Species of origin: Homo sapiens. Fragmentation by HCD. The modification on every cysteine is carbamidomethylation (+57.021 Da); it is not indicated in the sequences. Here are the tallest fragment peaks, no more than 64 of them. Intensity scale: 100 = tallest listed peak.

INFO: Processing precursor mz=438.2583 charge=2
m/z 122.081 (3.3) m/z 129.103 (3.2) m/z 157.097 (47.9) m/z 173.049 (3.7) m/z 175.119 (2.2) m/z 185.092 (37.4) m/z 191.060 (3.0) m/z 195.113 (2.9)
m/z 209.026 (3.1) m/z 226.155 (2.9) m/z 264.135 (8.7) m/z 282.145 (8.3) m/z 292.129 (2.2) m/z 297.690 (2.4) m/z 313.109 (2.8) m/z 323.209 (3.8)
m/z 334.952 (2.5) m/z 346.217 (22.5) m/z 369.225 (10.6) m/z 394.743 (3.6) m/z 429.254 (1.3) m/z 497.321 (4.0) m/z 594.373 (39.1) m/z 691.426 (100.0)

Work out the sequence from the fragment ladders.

Precursor m/z 438.2583 at 2+ works out to 874.502 Da neutral mass.

y series read C-terminus first; origin at water plus a proton (19.018):
y1 175.119: +156.101 = R
y3 369.225: +194.106 = perhaps P + P
y4 497.321: +128.096 = K
y5 594.373: +97.052 = P
y6 691.426: +97.053 = P
Delta mass, final y ion to intact peptide (MH+): 184.08 = possibly P + S

The b ions, taken from the N-terminus, build up from a proton (1.007):
b2 185.092: +184.085 = possibly P + S
b3 282.145: +97.053 = P

That gives [184.085 Da]PPK[194.106 Da]R; these steps do not settle the rest.

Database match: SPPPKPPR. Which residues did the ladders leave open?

184.085: SP, 184.085 by calculation
194.106: PP, 194.106 by calculation
Calculated mass 874.502 Da; observed 874.502 Da.

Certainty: 99%
Marked peaks: 691.426 y_6, 157.097 a_2, 594.373 y_5, 185.092 b_2, 346.217 y_6²⁺, 369.225 y_3, 264.135 b_3-H2O, 282.145 b_3, 497.321 y_4, 323.209 int. PPK, 394.743 y_7²⁺, 195.113 int. PP, 226.155 int. PK, 297.690 y_5²⁺, 175.119 y_1, 429.254 precursor-H2O²⁺